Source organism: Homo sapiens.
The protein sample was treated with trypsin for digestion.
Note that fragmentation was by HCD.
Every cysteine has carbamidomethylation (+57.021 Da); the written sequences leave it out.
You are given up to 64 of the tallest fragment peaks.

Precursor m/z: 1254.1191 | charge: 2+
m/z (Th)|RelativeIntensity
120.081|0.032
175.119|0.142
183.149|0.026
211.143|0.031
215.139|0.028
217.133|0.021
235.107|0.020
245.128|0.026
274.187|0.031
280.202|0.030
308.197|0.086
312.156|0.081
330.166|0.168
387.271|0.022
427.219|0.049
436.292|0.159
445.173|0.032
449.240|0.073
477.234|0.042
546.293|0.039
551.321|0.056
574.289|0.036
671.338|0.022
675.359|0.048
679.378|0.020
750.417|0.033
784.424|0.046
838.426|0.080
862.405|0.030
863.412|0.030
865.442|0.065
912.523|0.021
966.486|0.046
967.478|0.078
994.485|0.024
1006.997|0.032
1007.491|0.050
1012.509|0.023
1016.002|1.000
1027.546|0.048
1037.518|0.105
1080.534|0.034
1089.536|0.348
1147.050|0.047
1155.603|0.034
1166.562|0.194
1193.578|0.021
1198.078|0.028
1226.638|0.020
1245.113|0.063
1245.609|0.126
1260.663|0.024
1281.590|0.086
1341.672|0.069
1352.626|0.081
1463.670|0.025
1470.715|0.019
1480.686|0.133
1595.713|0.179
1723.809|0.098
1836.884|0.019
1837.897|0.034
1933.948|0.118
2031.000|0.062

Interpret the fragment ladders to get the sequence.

For the precursor at m/z 1254.1191 in charge state 2+, the neutral mass is 2506.224 Da.

We read the y series from the C-terminus, starting from water plus a proton (19.018):
y1 175.119: +156.101 = R
y2 274.187: +99.068 = V
y3 387.271: +113.084 = L/I
y5 675.359: +288.088 = perhaps C(+57.02) + Q (order unknown)
y6 838.426: +163.067 = Y
y7 966.486: +128.060 = Q
y8 1037.518: +71.032 = A
y9 1166.562: +129.044 = E
y10 1281.590: +115.028 = D
y11 1352.626: +71.036 = A
y12 1480.686: +128.060 = Q
y13 1595.713: +115.027 = D
y14 1723.809: +128.096 = K
y15 1836.884: +113.075 = L/I
y16 1933.948: +97.064 = P
y17 2031.000: +97.052 = P
Spacing between the final y ion and MH+: 476.23 = a gap of unknown composition

b ions read from the N-terminal end; the starting point is a proton (1.007):
b2 215.139: +214.132 = perhaps L/I + T (order unknown)
b3 330.166: +115.027 = D
b4 477.234: +147.068 = F
b5 574.289: +97.055 = P
b6 671.338: +97.049 = P
b7 784.424: +113.086 = L/I
b8 912.523: +128.099 = K
b9 1027.546: +115.023 = D
b10 1155.603: +128.057 = Q
b11 1226.638: +71.035 = A
b12 1341.672: +115.034 = D
b13 1470.715: +129.043 = E

These steps get as far as <gap 214.132>DFPPLKDQADEAQY<gap 288.088>LVR, leaving the gaps open. L = Leu or Ile.

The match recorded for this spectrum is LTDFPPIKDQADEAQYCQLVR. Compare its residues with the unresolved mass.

Gap 214.132 -> LT (214.132)
Gap 288.088 -> C[Carbamidomethyl]Q (288.089)
Peptide mass: 2506.216 Da (calculated).

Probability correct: 0.99
Identified fragments:
y17++: 1016.002
y18++: 1089.536
y9: 1166.562
y13: 1595.713
b3: 330.166
int PPIK: 436.292
y1: 175.119
y12: 1480.686
precursor-NH3++: 1245.609
y16: 1933.948
y8: 1037.518
y14: 1723.809
y10: 1281.590
int PPI: 308.197
b3-H2O: 312.156
y11: 1352.626
y6: 838.426
y16++: 967.478
a4: 449.240
b12: 1341.672
precursor-H2O++: 1245.113
y17: 2031.000
int PPIKD: 551.321
y17-NH3++: 1007.491
y5: 675.359
b9: 1027.546
y19++: 1147.050
y7: 966.486
b7: 784.424
b4: 477.234
a5: 546.293
b5: 574.289
y18-H2O++: 1080.534
y15 iso1: 1837.897
b10: 1155.603
y17-H2O++: 1006.997
immonium F: 120.081
y2: 274.187
int PI: 211.143
y14++: 862.405
b2: 215.139
int PI-CO: 183.149
int FP: 245.128
y12-NH3: 1463.670
y3: 387.271
b6: 671.338
int FP-CO: 217.133
b8: 912.523
int PPIKDQ: 679.378
b11: 1226.638
b13: 1470.715
y15: 1836.884